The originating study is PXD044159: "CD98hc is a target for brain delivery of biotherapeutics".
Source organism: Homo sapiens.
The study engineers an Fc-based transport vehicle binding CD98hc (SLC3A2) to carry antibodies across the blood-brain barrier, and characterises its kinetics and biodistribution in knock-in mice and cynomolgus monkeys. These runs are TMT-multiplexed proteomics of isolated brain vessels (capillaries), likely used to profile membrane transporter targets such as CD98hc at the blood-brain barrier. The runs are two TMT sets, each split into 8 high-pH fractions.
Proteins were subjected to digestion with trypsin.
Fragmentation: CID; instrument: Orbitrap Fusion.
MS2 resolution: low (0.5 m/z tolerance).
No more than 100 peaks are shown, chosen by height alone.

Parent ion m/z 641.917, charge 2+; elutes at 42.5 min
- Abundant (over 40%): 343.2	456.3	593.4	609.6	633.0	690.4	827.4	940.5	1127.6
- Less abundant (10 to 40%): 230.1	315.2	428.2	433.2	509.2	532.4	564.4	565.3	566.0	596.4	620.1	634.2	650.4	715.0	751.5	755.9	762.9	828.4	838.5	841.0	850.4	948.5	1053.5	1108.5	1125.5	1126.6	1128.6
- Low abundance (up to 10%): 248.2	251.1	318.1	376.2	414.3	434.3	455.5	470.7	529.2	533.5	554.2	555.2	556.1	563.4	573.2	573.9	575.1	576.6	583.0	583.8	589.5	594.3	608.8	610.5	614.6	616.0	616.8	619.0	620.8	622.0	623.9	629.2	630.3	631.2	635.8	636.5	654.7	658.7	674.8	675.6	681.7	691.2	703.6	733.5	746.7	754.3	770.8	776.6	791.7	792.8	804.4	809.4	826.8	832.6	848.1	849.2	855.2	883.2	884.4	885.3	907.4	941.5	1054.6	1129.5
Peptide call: [TMT6plex]-LIHGTVGK[TMT6plex]
Conf.: 99%
Other candidates: -
PTMs: a TMT 6/10/11-plex tag on the N-terminus and a TMT 6/10/11-plex tag on K8 | Monoisotopic mass: 1281.8175 Da | Matched intensity: 49% | Bonds covered: 7 of 7 | From protein: Hepatic and glial cell adhesion molecule (HEPACAM, Q14CZ8) | Location: 42-49 | Protein's organism: Homo sapiens
Assigned peaks:
  376.2 y1
  433.2 y2
  532.4 y3
  690.4 y5
  827.4 y6
  940.5 y7
  343.2 b1
  456.3 b2
  593.4 b3
  650.4 b4
  751.5 b5
  850.4 b6
  907.4 b7
  809.4 y6-H2O
  315.2 a1
  428.2 a2
  633.0 precursor-H2O 2+
  434.3 y2 M+1
  533.5 y3 M+1
  594.3 b3 M+1
  691.2 y5 M+1
  828.4 y6 M+1
  941.5 y7 M+1